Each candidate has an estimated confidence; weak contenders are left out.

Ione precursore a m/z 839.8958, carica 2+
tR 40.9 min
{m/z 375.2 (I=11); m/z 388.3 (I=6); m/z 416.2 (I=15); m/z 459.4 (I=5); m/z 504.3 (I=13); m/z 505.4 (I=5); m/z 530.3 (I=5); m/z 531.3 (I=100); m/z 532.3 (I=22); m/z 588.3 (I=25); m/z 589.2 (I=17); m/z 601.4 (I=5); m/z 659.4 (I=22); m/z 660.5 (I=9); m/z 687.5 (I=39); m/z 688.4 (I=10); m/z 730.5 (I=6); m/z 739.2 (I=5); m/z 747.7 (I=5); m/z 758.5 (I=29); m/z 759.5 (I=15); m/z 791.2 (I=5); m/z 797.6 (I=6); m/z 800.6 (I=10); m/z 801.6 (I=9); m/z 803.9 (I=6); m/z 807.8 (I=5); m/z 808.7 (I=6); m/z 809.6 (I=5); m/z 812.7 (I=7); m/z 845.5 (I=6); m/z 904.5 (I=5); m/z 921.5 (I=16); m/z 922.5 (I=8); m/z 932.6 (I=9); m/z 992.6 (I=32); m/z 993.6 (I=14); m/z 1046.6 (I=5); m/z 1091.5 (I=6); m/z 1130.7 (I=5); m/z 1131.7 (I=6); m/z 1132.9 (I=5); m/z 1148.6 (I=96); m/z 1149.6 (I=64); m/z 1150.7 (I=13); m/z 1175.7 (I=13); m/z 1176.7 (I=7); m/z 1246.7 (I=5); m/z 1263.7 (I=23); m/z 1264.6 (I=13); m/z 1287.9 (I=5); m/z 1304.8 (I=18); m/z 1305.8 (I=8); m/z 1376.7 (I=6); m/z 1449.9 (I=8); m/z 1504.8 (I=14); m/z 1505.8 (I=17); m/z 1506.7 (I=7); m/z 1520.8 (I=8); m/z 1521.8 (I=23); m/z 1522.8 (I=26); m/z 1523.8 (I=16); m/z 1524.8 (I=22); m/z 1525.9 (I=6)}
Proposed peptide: (+229.16)-WDGVASSNEEAER
P(correct): 99%
Modified residues: a TMT 6/10/11-plex tag on the N-terminus
Molecular formula: C67[13C]4H108N19[15N]O27
Precursor mass error: -1.6 ppm
Matched intensity: 71%
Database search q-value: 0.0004
Species: Pelagomonas calceolata
Identified fragments: y3 = 375.2, y4 = 504.3, y8 = 921.5, y9 = 992.6, y10 = 1091.5, y11 = 1148.6, y12 = 1263.7, b1 = 416.2, b2 = 531.3, b3 = 588.3, b4 = 687.5, b5 = 758.5, b6 = 845.5, b7 = 932.6, b8 = 1046.6, b9 = 1175.7, b10 = 1304.8, b12 = 1504.8, y11-18 = 1130.7, y11-17 = 1131.7, y12-17 = 1246.7, a1 = 388.3, a4 = 659.4, a5 = 730.5, y4 13C = 505.4, b2 13C = 532.3, b4 13C = 688.4, b5 13C = 759.5, y8 13C = 922.5, y9 13C = 993.6, y11 13C = 1149.6, b9 13C = 1176.7, y12 13C = 1264.6, b10 13C = 1305.8

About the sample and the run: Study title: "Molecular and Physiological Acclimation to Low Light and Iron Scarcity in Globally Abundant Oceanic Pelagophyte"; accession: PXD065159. Sample organism: Pelagomonas calceolata. The study examines how the marine pelagophyte Pelagomonas calceolata acclimates to combined iron and light limitation. Cultures grown at high or low light and iron replete, deplete, or iron-resupplied were sampled at day and night for TMT-labelled proteomics, pooled into five TMT 10-plex sets with internal reference channels and fractionated by high-pH chromatography. Recorded for this sample: strain: CCMP1756; material: cells; medium: Aquil synthetic seawater; mixed conditions: iron replete, deplete and resupply at high and low light, day and night, plus pooled reference; fraction: 9. Proteins were proteolysed with trypsin. Peptides were fragmented with CID and the spectra were recorded on LTQ Orbitrap Velos. Low-resolution MS/MS; allow 0.5 m/z on fragment masses.